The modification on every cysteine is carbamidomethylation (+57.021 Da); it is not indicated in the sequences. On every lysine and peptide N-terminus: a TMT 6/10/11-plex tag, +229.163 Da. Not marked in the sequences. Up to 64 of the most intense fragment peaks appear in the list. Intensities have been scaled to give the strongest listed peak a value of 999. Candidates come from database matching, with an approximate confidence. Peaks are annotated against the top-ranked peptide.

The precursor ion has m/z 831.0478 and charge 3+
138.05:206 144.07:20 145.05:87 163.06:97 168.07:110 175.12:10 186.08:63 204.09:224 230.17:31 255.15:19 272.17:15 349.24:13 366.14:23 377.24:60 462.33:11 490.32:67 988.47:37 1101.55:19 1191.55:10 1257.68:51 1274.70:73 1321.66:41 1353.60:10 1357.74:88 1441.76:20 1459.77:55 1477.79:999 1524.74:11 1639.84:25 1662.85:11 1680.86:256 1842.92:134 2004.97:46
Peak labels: [(175.12, "y1"), (272.17, "y2"), (377.24, "b1"), (490.32, "b2"), (255.15, "y2-17"), (349.24, "a1"), (462.33, "a2"), (138.05, "ox HexNAc fragment"), (144.07, "ox HexNAc fragment"), (168.07, "ox HexNAc-2H2O"), (186.08, "ox HexNAc-H2O"), (204.09, "ox HexNAc"), (366.14, "ox HexHexNAc"), (1274.70, "Y0"), (1477.79, "Y1"), (1680.86, "Y2"), (1842.92, "Y3"), (2004.97, "Y4"), (230.17, "cleaved tag")]
Best candidate: FLPSN[+1216.4229]GSAPR (90%)
Matched intensity: 81% | Species: Homo sapiens | Order not shown by the fragments: P3-A8

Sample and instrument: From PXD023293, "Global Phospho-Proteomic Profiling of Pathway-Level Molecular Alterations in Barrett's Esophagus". The analysed material came from Homo sapiens. Recorded for this sample: material: esophageal biopsy; multiplexed: Barrett's esophagus, paired adjacent normal and non-Barrett's control biopsies. For digestion, trypsin was used. Analysis was carried out on Q Exactive HF-X. The peak lists were processed by MaxQuant, which moves fragments of known charge to their 1+ m/z.